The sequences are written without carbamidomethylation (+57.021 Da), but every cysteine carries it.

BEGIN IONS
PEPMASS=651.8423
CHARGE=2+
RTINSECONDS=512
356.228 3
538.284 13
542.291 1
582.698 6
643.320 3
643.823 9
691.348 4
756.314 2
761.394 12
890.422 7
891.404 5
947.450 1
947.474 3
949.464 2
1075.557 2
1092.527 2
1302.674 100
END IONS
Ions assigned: y7+ = 761.394; y8+ = 890.422; y9+ = 947.450; y10+ = 1075.557; y10++ = 538.284; b3+ = 356.228; b5+ = 542.291; precursor-NH3++ = 643.320; precursor+ = 1302.674
Candidates, best first: {"NIKGEASVNNTR": "90%"}
Modified residues: none | Elemental formula: C52H91N19O20 | Monoisotopic mass: 1301.6688 Da | Explained intensity: 81% | Bonds covered: 4 of 11 | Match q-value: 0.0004 | Residues the ladder does not order: N1-I2, A6-R12

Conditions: Origin (species): Flavobacterium johnsoniae. Conditions of this sample: medium: CYE medium. The enzyme used for digestion was trypsin. The instrument in this experiment was timsTOF Pro.